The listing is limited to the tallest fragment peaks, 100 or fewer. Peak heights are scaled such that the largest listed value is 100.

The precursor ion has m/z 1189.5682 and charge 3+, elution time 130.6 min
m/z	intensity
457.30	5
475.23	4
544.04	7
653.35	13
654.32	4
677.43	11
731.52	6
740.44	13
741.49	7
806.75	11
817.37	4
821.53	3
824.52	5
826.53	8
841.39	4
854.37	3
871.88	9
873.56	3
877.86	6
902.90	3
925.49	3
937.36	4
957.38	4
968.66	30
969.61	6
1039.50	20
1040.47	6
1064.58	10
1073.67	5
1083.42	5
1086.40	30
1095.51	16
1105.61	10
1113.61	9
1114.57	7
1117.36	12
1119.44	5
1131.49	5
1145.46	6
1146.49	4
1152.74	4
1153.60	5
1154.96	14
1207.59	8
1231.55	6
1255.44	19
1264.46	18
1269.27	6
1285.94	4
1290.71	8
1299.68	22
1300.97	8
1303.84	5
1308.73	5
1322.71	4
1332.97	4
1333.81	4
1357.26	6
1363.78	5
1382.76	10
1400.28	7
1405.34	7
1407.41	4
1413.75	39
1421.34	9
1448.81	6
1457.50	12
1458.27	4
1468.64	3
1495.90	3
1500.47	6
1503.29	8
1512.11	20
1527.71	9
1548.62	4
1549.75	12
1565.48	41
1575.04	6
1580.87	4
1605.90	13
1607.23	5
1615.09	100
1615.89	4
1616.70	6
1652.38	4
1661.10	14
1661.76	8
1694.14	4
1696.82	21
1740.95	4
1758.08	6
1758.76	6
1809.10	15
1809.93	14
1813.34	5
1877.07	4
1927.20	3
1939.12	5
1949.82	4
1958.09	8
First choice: MNPNSPSITYDISQLFDFIDDLADLSCLVYR via the M+1 peak
Match confidence: 0.75
Other possibilities: MNPNSPSITYDISQ[+0.9840]LFDFIDDLADLSCLVYR (0.05)
The extra dalton could be deamidation or an isotope peak.
Source protein: Enhancer of rudimentary homolog (ERH, P84090) | Position in protein: 43-73 | Taxon: Homo sapiens | Measured neutral mass: 3565.683 Da (M+1 peak)
Matched peaks for the first candidate: b4 (457.30), y5 (653.35), y5 13C (654.32), y6 (740.44), y6 13C (741.49), b8-17 (824.52), b8 (841.39), b9-17 (925.49), y8 (968.66), y8 13C (969.61), y9 (1039.50), y9 13C (1040.47), y18-18(2+) (1064.58), y18(2+) (1073.67), b10 (1105.61), y19(2+) (1117.36), y10 (1152.74), b21(2+) (1207.59), b22-18(2+) (1255.44), b22(2+) (1264.46), b23-18(2+) (1290.71), b23(2+) (1299.68), b24(2+) (1357.26), y12 (1382.76), b25(2+) (1413.75), b26(2+) (1457.50), y13 (1495.90), y26(2+) (1512.11), b28(2+) (1565.48), b29-18(2+) (1605.90), b29(2+) (1615.09), y29(2+) (1661.10), b15 (1661.76), y15 (1758.08), b16 (1809.10), b16 13C (1809.93)

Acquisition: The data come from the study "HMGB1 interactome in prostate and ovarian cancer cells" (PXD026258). The sample analysed here came from Homo sapiens. Conditions of this sample: material: cancer cells. Enzyme used for proteolysis: trypsin. The instrument was LTQ Orbitrap Velos, and the fragmentation method was CID. Fragment masses are of low resolution, good to about 0.5 m/z.